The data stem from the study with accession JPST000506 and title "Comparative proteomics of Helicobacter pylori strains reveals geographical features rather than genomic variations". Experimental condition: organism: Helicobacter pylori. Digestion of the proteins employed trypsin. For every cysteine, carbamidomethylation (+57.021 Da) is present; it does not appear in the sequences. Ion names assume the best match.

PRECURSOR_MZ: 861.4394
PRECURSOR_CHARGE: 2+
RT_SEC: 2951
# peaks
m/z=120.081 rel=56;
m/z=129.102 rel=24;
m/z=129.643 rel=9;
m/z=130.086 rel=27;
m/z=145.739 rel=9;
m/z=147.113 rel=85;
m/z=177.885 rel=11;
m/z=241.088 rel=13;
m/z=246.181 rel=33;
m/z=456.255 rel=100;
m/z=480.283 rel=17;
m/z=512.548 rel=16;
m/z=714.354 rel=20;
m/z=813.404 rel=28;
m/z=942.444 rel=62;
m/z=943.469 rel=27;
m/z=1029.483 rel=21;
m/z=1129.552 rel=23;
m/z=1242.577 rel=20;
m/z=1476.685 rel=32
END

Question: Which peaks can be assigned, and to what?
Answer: y1 147.113, y2 246.181, y4 480.283, b4 456.255, b6 714.354, b7 813.404, b8 942.444, b9 1029.483, b11 1242.577, b13 1476.685, y1-H2O 129.102, y1-NH3 130.086, Imm-F 120.081

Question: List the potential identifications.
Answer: RLADEEVESVNSFVK
How sure: high

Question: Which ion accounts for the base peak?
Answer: Ion: b4. m/z: 456.255. Corresponds to the first 4 residues (RLAD), charge 1+.

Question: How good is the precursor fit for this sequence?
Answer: Theoretical m/z = 861.4389, thus error = +0.6 ppm.